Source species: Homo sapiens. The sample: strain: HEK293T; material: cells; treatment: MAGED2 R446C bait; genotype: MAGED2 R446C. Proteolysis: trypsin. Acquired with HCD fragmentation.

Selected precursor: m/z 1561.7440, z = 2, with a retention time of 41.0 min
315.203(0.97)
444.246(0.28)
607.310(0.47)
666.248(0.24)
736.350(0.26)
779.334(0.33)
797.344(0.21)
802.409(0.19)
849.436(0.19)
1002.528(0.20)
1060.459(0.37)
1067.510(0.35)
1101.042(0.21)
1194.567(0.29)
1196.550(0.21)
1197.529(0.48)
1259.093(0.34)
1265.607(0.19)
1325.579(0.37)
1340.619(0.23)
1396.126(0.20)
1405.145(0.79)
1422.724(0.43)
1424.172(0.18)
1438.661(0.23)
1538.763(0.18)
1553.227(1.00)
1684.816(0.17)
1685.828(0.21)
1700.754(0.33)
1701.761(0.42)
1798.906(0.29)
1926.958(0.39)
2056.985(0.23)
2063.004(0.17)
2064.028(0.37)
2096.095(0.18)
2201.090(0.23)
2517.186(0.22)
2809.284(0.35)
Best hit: YLTSEAEEHHQLFDLIESMLEYEPAK
How sure: highly likely
Modified residues: none
Mass error: +4.6 ppm
Share of listed intensity explained: 55%
Neutral mass: 3121.473 Da
Order not fixed by the main ion series: Y1-H9, F13-D14, S18-M19, P24-K26
Annotation:
y3 315.20
y4 444.25
y5 607.31
y6 736.35
y7 849.44
y9 1067.51
y10 1196.55
y12 1422.72
y14 1684.82
y17 2063.00
b9 1060.46
b10 1197.53
b11 1325.58
b12 1438.66
b14 1700.75
b23-NH3++ 1396.13
parent-NH3++ 1553.23
y14 isotope 1685.83
b14 isotope 1701.76